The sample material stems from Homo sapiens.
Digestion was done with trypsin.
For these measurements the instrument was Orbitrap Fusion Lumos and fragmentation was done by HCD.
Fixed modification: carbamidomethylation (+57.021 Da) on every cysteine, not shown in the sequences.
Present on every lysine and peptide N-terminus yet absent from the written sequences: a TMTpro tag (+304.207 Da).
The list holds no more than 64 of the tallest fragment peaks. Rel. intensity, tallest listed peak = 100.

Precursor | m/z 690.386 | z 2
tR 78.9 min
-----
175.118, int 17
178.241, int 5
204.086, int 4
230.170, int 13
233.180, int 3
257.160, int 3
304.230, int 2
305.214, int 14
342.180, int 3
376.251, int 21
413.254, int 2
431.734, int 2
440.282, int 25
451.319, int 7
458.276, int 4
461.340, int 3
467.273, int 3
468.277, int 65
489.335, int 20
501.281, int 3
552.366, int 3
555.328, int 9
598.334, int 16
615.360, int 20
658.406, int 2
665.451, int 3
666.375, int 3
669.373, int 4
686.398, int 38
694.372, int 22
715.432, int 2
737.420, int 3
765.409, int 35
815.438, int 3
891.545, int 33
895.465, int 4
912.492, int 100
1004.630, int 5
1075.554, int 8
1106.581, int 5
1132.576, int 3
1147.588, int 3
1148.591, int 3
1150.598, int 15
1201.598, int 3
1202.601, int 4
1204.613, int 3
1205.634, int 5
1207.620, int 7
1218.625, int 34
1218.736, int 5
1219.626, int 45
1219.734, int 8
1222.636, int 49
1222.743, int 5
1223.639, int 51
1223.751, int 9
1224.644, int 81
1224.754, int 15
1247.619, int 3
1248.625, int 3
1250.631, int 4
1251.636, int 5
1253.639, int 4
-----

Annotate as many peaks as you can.
y_1 (175.118) | y_2-17 (257.160) | tag ion (305.214) | internal-PPF (342.180) | a_1 (440.282) | b_1 (468.277) | y_4-17 (501.281) | y_5-17 (598.334) | y_5 (615.360) | a_3 (666.375) | y_6-17 (669.373) | y_6 (686.398) | b_3 (694.372) | b_4 (765.409) | y_7 (815.438) | y_8-17 (895.465) | y_8 (912.492) | b_7 (1106.581)

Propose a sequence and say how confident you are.
* YPEAPPFVR: 99%

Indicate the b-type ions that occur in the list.
b1, b3, b4 and b7.

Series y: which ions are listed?
y1, y5, y6, y7 and y8.